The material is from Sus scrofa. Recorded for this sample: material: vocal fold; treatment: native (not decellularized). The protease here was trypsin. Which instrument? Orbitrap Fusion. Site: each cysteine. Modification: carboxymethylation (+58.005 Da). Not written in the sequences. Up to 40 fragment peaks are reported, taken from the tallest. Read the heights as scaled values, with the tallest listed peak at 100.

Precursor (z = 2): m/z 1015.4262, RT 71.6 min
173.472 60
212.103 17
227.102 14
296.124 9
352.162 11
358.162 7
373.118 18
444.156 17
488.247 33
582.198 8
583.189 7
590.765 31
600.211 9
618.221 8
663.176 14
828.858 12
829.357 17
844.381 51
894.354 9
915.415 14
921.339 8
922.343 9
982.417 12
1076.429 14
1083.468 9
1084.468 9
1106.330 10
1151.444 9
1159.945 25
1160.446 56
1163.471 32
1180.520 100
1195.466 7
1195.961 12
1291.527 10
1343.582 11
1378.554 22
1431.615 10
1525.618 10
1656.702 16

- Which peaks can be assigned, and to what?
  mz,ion
488.25,y(4)
844.38,y(8)
915.42,y(9) +A
1076.43,y(10) +C
1163.47,y(11) +S
1291.53,y(12) +Q
1378.55,y(13) +S
1525.62,y(14) +F
358.16,b(3) +LDE

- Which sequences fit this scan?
  LDEFFSQSCAPGSDPESR
P(correct): 99%